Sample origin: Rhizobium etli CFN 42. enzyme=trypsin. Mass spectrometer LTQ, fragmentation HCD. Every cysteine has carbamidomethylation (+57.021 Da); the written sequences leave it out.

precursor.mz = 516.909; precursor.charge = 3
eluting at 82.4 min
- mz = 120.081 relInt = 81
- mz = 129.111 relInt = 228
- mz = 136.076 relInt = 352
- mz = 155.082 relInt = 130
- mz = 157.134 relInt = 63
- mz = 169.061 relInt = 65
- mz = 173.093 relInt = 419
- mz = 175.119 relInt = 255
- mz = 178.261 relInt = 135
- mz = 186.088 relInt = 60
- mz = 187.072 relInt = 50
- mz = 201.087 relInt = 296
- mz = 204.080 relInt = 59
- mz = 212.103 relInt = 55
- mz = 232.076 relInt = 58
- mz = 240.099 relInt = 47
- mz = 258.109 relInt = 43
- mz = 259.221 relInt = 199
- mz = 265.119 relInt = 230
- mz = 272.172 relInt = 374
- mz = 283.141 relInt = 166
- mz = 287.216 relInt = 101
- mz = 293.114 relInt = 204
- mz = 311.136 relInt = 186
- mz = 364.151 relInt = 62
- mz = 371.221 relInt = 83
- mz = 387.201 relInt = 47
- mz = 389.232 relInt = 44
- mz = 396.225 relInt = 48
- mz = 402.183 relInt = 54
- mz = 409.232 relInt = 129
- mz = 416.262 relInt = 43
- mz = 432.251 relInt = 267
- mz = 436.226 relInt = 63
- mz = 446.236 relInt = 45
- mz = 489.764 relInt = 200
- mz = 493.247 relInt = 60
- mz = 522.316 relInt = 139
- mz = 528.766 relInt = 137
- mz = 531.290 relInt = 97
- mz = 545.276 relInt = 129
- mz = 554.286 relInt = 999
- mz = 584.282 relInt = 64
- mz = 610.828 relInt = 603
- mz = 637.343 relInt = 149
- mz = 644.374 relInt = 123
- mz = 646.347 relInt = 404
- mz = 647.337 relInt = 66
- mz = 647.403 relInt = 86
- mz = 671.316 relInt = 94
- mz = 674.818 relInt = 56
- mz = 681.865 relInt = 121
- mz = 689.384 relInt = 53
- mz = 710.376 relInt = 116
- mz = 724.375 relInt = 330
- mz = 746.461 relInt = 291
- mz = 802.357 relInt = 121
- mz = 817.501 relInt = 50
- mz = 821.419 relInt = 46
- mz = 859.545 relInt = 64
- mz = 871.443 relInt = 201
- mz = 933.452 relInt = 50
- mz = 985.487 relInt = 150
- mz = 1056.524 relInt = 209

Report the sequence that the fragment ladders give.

For the precursor at m/z 516.909 in charge state 3+, the neutral mass is 1547.705 Da.

The y ladder begins at 19.018 (water plus a proton) and is read from the C-terminus:
y1 175.119: +156.101 = R
y2 272.172: +97.053 = P
y3 409.232: +137.060 = H
y4 522.316: +113.084 = L/I
y5 637.343: +115.027 = D
y6 724.375: +87.032 = S
y7 871.443: +147.068 = F
y8 985.487: +114.044 = N
y9 1056.524: +71.037 = A
From: last y ion; to: whole peptide (MH+); difference: 492.19 = a stretch of undetermined residues

b fragments, read from the N-terminus, starting with one proton (1.007):
b2 201.087: +200.080 = a gap that fits A + E (order open)
b3 364.151: +163.064 = Y

b 364.151 plus y 1056.524 differs from the neutral mass plus two protons by 129.04 = E

Putting the steps together: <200.080>YEANFSDLHPR. This is not a full sequence. L is written for L/I.

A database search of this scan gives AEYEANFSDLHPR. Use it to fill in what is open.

200.080 = AE (calculated 200.080)
The whole peptide comes to 1547.700 Da, against 1547.705 measured.

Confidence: 99%
Annotation: 175.119 = y1 +R | 272.172 = y2 +P | 409.232 = y3 +H | 522.316 = y4 +L | 637.343 = y5 +D | 724.375 = y6 +S | 871.443 = y7 +F | 436.226 = y7++ | 985.487 = y8 +N | 493.247 = y8++ | 1056.524 = y9 +A | 528.766 = y9++ | 674.818 = y11++ +YE | 201.087 = b2 +AE | 364.151 = b3 +Y | 584.282 = y10-H2O++ | 173.093 = a2 | 120.081 = imm. F | 136.076 = imm. Y